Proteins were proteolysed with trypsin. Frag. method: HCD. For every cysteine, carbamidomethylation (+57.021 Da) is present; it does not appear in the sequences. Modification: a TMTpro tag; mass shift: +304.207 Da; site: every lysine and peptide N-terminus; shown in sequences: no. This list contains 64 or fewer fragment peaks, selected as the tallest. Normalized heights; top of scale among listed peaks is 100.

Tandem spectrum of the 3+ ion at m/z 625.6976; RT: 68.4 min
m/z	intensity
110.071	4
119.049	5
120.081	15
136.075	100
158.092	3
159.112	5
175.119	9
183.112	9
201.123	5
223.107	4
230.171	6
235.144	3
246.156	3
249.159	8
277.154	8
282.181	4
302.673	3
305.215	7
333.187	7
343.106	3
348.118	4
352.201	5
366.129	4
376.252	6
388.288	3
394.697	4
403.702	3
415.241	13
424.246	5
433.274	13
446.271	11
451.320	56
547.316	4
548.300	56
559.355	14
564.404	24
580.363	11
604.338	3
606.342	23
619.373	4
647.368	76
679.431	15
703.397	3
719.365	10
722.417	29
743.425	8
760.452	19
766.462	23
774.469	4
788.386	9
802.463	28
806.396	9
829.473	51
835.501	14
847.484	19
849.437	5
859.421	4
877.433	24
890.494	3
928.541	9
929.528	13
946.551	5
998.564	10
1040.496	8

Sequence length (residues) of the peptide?
Length: 12 residues.

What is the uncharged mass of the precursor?
(m/z − 1.00728) × 3 = 1874.071 Da.

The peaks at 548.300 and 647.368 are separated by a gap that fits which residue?
Gap: 99.068 | Match: valine (V) | Residue mass: 99.068

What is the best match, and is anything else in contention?
- AGDVISVYSDIK | 99%

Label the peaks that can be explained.
* 136.075 = immonium Y
* 183.112 = int(IS-H2O)
* 201.123 = int(IS)
* 305.215 = whole tag
* 348.118 = int(YSD-H2O)
* 366.129 = int(YSD)
* 376.252 = b1
* 433.274 = b2
* 451.320 = y1
* 548.300 = b3
* 564.404 = y2
* 606.342 = y8-NH3(2+)
* 619.373 = a4
* 647.368 = b4
* 679.431 = y3
* 760.452 = b5
* 766.462 = y4
* 829.473 = b6-H2O
* 847.484 = b6
* 928.541 = b7-H2O
* 929.528 = y5
* 946.551 = b7

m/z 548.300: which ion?
It is b3 at m/z 548.300: the first 3 residues (AGD), charge 1+.

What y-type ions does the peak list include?
y1, y2, y3, y4 and y5.

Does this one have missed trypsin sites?
The peptide contains none.